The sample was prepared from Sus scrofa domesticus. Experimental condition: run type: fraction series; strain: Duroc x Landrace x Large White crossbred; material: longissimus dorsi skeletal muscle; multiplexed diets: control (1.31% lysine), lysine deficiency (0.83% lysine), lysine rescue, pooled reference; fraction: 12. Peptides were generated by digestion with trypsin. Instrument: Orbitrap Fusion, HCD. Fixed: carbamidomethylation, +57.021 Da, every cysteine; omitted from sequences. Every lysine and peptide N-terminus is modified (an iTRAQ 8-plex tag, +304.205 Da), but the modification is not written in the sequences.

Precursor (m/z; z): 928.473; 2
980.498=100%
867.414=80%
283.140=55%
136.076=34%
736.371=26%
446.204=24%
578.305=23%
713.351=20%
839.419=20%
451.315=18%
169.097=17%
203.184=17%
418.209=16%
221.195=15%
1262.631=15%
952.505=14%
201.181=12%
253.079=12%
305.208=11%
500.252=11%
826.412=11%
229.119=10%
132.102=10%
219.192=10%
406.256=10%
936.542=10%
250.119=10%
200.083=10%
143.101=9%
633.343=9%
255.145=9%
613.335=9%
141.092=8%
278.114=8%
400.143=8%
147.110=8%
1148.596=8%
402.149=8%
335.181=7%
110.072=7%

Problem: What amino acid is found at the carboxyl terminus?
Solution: Leucine or isoleucine (L/I)

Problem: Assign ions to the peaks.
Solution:
132.102 y1
406.256 b1
578.305 b3
736.371 b5
867.414 b6
980.498 b7
1148.596 b9
1262.631 b10
839.419 a6
952.505 a7
169.097 internal PA
229.119 internal VE
250.119 internal NY-CO
278.114 internal NY
283.140 internal PAN
446.204 internal PANY
136.076 Y immonium

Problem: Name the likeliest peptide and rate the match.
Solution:
  TGDTGMLPANYVEAI [99%]

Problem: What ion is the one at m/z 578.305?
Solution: mz=578.305; ion=b3; description=the first 3 residues (TGD), charge 1+

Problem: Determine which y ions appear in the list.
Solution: y1.

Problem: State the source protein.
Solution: LIM and SH3 domain protein 1 (LASP1, M3VJZ7), residues 246 to 260.

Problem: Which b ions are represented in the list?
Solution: b1, b3, b5, b6, b7, b9 and b10.